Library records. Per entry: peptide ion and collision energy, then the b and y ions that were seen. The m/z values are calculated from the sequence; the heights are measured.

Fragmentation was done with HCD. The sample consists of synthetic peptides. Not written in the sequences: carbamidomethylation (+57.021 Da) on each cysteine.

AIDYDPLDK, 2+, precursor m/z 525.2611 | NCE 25
147.11 1 y1
185.13 29 b2
262.14 2 y2
300.16 9 b3
375.22 1 y3
375.69 1 y6²⁺
433.20 1 y7²⁺
463.22 1 b4
472.28 17 y4
489.74 4 y8²⁺
578.25 1 b5
587.30 7 y5
675.30 1 b6
750.37 15 y6
788.38 1 b7
865.39 100 y7
903.41 1 b8
978.48 1 y8

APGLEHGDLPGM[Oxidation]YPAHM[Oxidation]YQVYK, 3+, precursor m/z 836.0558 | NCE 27
147.11 32 y1
169.10 10 b2
226.12 6 b3
310.18 35 y2
339.20 14 b4
409.24 11 y3
468.25 21 b5
492.73 13 y7²⁺
522.76 14 b11²⁺
576.78 36 y9²⁺
596.28 28 b12²⁺
605.30 21 b6
658.31 21 y10²⁺
677.81 7 b13²⁺
808.87 22 y13²⁺
830.38 100 b16²⁺
865.41 23 y14²⁺
890.44 40 b9
951.43 31 y16²⁺
1019.96 21 y17²⁺
1044.51 11 b11
1049.46 19 b19²⁺
1084.48 10 y18²⁺
1099.00 31 b20²⁺
1152.55 45 y9
1180.53 10 b21²⁺
1191.55 9 b12

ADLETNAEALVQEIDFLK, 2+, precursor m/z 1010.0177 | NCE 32
147.11 65 y1
260.20 49 y2
300.16 51 b3
407.27 42 y3
429.20 55 b4
522.29 73 y4
635.38 76 y5
715.33 35 b7
764.42 65 y6
892.48 97 y7
991.55 95 y8
1104.63 95 y9
1175.67 100 y10
1304.71 84 y11
1489.79 43 y13
1590.84 47 y14

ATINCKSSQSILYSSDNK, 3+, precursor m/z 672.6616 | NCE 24
147.11 9 y1
173.09 15 b2
261.16 11 y2
357.16 3 y6²⁺
376.18 3 y3
400.22 5 b4
413.70 6 y7²⁺
463.21 14 y4
470.24 3 y8²⁺
495.74 8 b9²⁺
539.25 33 b10²⁺
550.25 48 y5
560.25 6 b5
577.79 9 y10²⁺
595.80 19 b11²⁺
652.34 18 b12²⁺
664.82 13 y12²⁺
713.31 100 y6
728.87 4 y13²⁺
775.38 5 b7
777.39 3 b14²⁺
808.88 11 y14²⁺
826.39 95 y7
865.90 37 y15²⁺
922.45 33 y16²⁺
939.48 12 y8
972.97 3 y17²⁺
990.47 5 b9
1026.51 16 y9
1077.50 12 b10
1190.58 9 b11

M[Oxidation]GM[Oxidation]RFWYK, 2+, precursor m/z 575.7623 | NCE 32
147.11 100 y1
205.06 5 b2
254.60 1 b4²⁺
310.18 81 y2
328.14 4 b5²⁺
352.10 2 b3
421.18 20 b6²⁺
473.73 1 y6²⁺
496.26 13 y3
502.24 9 y7²⁺
508.20 7 b4
643.32 6 y4
655.27 20 b5
799.42 6 y5
841.35 47 b6
946.46 3 y6
1003.48 4 y7
1004.41 26 b7

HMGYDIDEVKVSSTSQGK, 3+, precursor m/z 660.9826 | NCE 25
147.11 17 y1
204.13 10 y2
269.11 47 b2
461.25 26 y9²⁺
510.79 21 y10²⁺
575.31 31 y11²⁺
604.22 12 b5
607.30 25 y6
644.31 27 b11²⁺
689.36 40 y13²⁺
694.34 43 y7
793.41 60 y8
832.33 22 b7
856.92 100 y16²⁺
921.50 26 y9
922.44 75 y17²⁺
961.37 35 b8
1060.44 38 b9

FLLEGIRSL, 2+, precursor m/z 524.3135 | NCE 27
132.10 10 y1
261.16 48 b2
374.24 6 b3
394.24 13 y7²⁺
488.32 6 y4
503.29 6 b4
545.34 50 y5
674.38 41 y6
787.47 100 y7
900.55 6 y8

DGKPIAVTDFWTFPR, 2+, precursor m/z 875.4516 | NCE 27
175.12 2 y1
272.17 8 y2
301.15 24 b3
398.20 7 b4
419.24 5 y3
511.29 16 b5
520.29 6 y4
582.32 15 b6
620.31 1 y10²⁺
681.39 15 b7
706.37 5 y5
725.38 41 y12²⁺
782.44 3 b8
789.43 13 y13²⁺
817.94 17 y14²⁺
853.44 21 y6
897.47 5 b9
968.46 10 y7
1044.54 1 b10
1069.51 39 y8
1168.58 26 y9
1230.62 1 b11
1239.62 37 y10
1331.66 2 b12
1352.70 7 y11
1449.75 100 y12
1478.73 1 b13

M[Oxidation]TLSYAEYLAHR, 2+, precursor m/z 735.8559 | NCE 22
175.12 20 y1
249.09 69 b2
312.18 24 y2
362.17 39 b3
383.21 39 y3
449.21 20 b4
496.30 18 y4
511.76 2 y8²⁺
555.27 4 y9²⁺
611.81 28 y10²⁺
659.36 30 y5
662.34 3 y11²⁺
683.31 8 b6
788.40 34 y6
812.35 9 b7
859.44 63 y7
975.41 7 b8
1022.51 51 y8
1088.50 7 b9
1109.54 100 y9
1159.53 5 b10
1222.62 34 y10
1296.59 12 b11
1323.67 4 y11

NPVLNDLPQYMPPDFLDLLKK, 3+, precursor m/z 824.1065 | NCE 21
147.11 4 y1
212.10 7 b2
275.21 3 y2
311.17 15 b3
424.26 7 b4
593.35 100 y10²⁺
653.33 5 b6
658.87 7 y11²⁺
766.41 13 b7
852.96 19 y14²⁺
991.52 18 b9
1024.03 26 y17²⁺
1080.57 28 y18²⁺
1088.64 9 y9
1130.11 7 y19²⁺
1154.58 13 b10
1185.69 60 y10
1285.62 17 b11

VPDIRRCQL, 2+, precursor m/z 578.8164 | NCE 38
132.10 2 y1
197.13 5 b2
312.16 3 b3
366.70 59 y5²⁺
369.22 3 b6²⁺
420.19 1 y3
423.24 100 y6²⁺
449.24 4 b7²⁺
480.76 9 y7²⁺
513.27 4 b8²⁺
529.28 19 y8²⁺
576.29 8 y4
845.48 2 y6
960.50 2 y7
1057.56 1 y8

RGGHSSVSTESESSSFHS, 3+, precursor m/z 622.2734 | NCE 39
106.05 4 y1
204.61 53 b4²⁺
243.11 100 y2
248.12 46 b5²⁺
271.15 8 b3
291.64 89 b6²⁺
341.17 23 b7²⁺
384.69 25 b8²⁺
390.18 21 y3
408.21 60 b4
435.21 5 b9²⁺
477.21 19 y4
495.24 18 b5
499.74 6 b10²⁺
543.25 3 b11²⁺
582.27 52 b6
642.27 4 y12²⁺
651.27 30 y6
681.34 34 b7
768.37 16 b8
780.32 15 y7
867.35 27 y8
869.42 7 b9
996.39 9 y9
998.47 8 b10
1097.44 7 y10
1184.47 9 y11